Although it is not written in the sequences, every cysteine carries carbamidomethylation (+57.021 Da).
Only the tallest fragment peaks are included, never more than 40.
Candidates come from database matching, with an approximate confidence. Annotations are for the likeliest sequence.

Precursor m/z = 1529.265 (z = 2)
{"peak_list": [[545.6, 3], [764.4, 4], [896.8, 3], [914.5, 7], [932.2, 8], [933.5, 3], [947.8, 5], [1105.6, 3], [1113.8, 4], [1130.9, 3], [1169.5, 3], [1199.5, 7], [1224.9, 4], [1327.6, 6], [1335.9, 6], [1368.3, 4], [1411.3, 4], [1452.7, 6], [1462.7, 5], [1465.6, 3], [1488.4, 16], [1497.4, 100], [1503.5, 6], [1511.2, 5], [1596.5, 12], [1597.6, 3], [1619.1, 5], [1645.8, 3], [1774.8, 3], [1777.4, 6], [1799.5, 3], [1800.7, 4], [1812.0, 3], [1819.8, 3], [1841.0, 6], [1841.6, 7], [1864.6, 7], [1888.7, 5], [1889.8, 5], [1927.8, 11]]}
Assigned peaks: {"1169.5": "y11", "1596.5": "y16", "1927.8": "y19", "764.4": "b9", "932.2": "b11", "1645.8": "b18", "1888.7": "b21", "914.5": "b11-H2O", "1199.5": "b14-H2O", "1597.6": "y16 isotope", "1889.8": "b21 isotope"}
Suggested sequence: GPPAPATATPAPTSPFPSATAGSM(+15.99)TYSLVAPK 90%
Modifications: oxidation on M24
Formula: C137H213N33O44S
Share of listed intensity explained: 22%
Backbone bonds with an ion: 6 of 31
Protein match: Protein capicua homolog (CIC, Q96RK0)
Taxon: Homo sapiens
Neutral mass: 3056.515 Da
Residues whose order the peaks leave open: G1-T9, P10-A11, P12-T13, S14-F16, P17-S18, A19-A21, G22-K32

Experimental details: Organism(s): Homo sapiens. Recorded for this sample: strain: MCF-7; material: cells; extract: immunoprecipitate, in-gel trypsin digest. Proteolytic enzyme: trypsin. MS2 resolution: low (0.5 m/z tolerance).